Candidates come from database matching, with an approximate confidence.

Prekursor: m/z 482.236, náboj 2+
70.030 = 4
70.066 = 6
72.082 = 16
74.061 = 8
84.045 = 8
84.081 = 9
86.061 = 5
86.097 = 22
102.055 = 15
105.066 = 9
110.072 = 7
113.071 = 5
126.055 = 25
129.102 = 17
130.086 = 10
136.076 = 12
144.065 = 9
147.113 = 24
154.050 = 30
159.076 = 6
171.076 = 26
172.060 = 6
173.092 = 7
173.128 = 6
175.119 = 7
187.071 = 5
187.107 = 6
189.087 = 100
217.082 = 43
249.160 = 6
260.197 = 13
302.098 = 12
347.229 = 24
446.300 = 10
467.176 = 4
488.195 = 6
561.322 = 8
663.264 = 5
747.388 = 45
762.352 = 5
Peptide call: SEGEDVSLK (99%)
Molecular formula: C39H66N10O18; Matched intensity: 67%; Bonds covered: 6 of 8; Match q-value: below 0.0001; Stretches of unproven order: S1-E2, G3-E4
Interpreted peaks:
70.030 = 4 ?
70.066 = 6 ?
72.082 = 16 imm(V)
74.061 = 8 ?
84.045 = 8 imm(E-H2O)
84.081 = 9 imm(K-NH3)
86.061 = 5 ?
86.097 = 22 imm(L/I)
102.055 = 15 imm(E)
105.066 = 9 ?
110.072 = 7 ?
113.071 = 5 ?
126.055 = 25 ?
129.102 = 17 y1-H2O
130.086 = 10 y1-NH3
136.076 = 12 ?
144.065 = 9 ?
147.113 = 24 y1
154.050 = 30 ?
159.076 = 6 int(EG-CO)
171.076 = 26 ?
172.060 = 6 ?
173.092 = 7 ?
173.128 = 6 ?
175.119 = 7 ?
187.071 = 5 int(EG)
187.107 = 6 int(VS)
189.087 = 100 a2
217.082 = 43 b2
249.160 = 6 ?
260.197 = 13 y2
302.098 = 12 int(GED)
347.229 = 24 y3
446.300 = 10 y4
467.176 = 4 ?
488.195 = 6 ?
561.322 = 8 y5
663.264 = 5 ?
747.388 = 45 y7
762.352 = 5 ?

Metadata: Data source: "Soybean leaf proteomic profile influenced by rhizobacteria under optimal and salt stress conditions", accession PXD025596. This sample is of Glycine max origin. Conditions of this sample: material: leaf; setting: growth chamber, vermiculite; time: 28 days after planting. enzyme=trypsin. The instrument in this experiment was Q Exactive HF.